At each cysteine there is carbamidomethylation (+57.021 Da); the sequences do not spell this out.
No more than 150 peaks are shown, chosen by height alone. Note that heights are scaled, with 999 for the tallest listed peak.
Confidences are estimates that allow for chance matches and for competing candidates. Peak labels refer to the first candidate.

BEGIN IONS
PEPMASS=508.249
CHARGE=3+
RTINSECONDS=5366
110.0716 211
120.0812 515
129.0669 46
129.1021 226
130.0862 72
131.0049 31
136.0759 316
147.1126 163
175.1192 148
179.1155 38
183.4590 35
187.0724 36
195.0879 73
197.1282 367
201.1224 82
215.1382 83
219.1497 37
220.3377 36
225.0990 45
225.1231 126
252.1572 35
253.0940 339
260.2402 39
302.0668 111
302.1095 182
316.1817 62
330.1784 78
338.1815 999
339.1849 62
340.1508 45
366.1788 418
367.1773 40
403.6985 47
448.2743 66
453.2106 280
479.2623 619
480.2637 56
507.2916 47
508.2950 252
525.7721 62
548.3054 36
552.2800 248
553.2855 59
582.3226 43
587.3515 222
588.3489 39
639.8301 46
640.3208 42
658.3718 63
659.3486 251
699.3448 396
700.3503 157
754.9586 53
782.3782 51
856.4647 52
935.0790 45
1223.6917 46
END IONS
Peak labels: y1 +R (175.1192), y2 +Y (338.1815), y3 +D (453.2106), y4 +V (552.2800), y5 +F (699.3448), b2 +DH (253.0940), b3 +L (366.1788), b4 +L (479.2623), b6-H2O (659.3486), b6-H2O++ (330.1784), b7-H2O++ (403.6985), a2 (225.0990), imm. H (110.0716), imm. F (120.0812), imm. Y (136.0759), y2 13C (339.1849), b4 13C (480.2637), y4 13C (553.2855), y5 13C (700.3503)
Top hit: DHLLPTM(+15.99)FVDYR (prob. 99%)
Chemical formula: C69H103N17O20S; Calculated mass: 1521.7286 Da; Matched intensity: 63%; Bonds covered: 8 of 11; Observed mass: 1521.725 Da; Order taken from the database: D1-H2, P5-M7

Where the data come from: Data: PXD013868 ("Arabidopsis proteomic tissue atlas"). Taxonomy: Arabidopsis thaliana. Recorded for this sample: strain: Columbia-0; genotype: wild type. Digestion: trypsin. Instrument = Q Exactive HF; fragmentation = HCD.